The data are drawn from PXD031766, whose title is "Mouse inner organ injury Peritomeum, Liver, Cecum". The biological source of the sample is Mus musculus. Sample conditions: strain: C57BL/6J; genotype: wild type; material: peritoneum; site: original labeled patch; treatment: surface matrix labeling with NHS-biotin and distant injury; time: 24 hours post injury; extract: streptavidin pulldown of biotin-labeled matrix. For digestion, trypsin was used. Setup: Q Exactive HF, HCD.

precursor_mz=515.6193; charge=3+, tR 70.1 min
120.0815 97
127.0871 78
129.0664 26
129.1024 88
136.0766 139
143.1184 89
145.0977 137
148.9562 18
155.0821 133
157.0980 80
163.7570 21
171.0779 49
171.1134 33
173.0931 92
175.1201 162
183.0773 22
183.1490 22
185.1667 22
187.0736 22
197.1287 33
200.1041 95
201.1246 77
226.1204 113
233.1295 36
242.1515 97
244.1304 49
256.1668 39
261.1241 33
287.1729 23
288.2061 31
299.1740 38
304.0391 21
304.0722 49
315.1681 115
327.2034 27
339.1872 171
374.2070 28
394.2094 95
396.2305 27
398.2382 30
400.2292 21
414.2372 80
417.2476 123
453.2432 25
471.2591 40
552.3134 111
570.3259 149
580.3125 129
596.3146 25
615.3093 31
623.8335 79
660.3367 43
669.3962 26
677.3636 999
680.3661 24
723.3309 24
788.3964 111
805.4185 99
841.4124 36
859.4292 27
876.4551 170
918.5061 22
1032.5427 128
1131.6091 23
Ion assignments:
129.1024  internal-VG-28
136.0766  imm Y
143.1184  internal-AV-28
145.0977  a2
155.0821  b2-18
157.0980  internal-VG
171.1134  internal-AV
173.0931  b2
175.1201  y1
200.1041  internal-AQ
226.1204  b3-18
233.1295  internal-PY-28
242.1515  internal-AAV
244.1304  b3
256.1668  internal-VVG
261.1241  internal-PY
287.1729  a4
299.1740  internal-VAQ
315.1681  b4
327.2034  internal-AVVG
339.1872  y5^2
374.2070  internal-PYL
394.2094  y6-18^2
396.2305  b5-18
414.2372  b5
417.2476  y3
552.3134  b7-18
570.3259  b7
580.3125  y4
660.3367  y5-17
669.3962  b8
677.3636  y5
788.3964  y6-17
805.4185  y6
859.4292  y7-17
876.4551  y7
1032.5427  y9
1131.6091  y10
ID: ATAAVVGVAQPYLER [high]
Chemical formula: C69H113N19O21
Precursor mass error: +0.1 ppm
Intensity explained: 81%
Bond coverage: 12 of 14
Protein match: Cartilage intermediate layer protein 2 (Cilp2, D3Z7H8)
Residues: 833-847